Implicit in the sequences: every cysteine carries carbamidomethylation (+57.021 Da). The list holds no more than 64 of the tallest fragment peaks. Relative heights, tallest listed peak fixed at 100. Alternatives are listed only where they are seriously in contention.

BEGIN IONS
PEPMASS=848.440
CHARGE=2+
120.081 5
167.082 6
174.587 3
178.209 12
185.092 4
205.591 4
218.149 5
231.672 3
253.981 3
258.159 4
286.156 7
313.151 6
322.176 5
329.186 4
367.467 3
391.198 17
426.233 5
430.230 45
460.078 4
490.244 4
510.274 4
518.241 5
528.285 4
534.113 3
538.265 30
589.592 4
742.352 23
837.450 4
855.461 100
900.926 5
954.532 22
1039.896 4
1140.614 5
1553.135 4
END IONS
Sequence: [-17.0265]-QLPSFWVPSQLPDAK, very likely
Theoretical neutral mass: 1694.8668 Da; Bond coverage: 6 of 14; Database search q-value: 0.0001; From protein: Nitric oxide synthase-interacting protein homolog (LOC113508557, A0A7E5X4Z6); Residues: 145-159; Residues the ladder does not order: Q1-P3, S4-F5, P8-L11, P12-D13, A14-K15
Peak labels: imm. F (120.081) | int PS-H2O (167.082) | int PS (185.092) | y2 (218.149) | int WV-CO (258.159) | int WV (286.156) | int PSQ (313.151) | b3 (322.176) | b4-H2O (391.198) | int PSQL (426.233) | y4 (430.230) | int PSFW (518.241) | b5-H2O (538.265) | b6 (742.352) | y8-H2O (837.450) | y8 (855.461) | y9 (954.532) | y10 (1140.614)

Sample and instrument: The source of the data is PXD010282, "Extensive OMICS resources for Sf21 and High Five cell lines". Species listed for the study: Spodoptera frugiperda and Trichoplusia ni. Sample details: strain: High Five; material: cells; extract: tryptic peptides, high pH reversed-phase prefractionated; method: MaxQuant Andromeda peak list, HCD FTMS. For digestion, trypsin was used. The peak lists were processed by MaxQuant, which moves fragments of known charge to their 1+ m/z.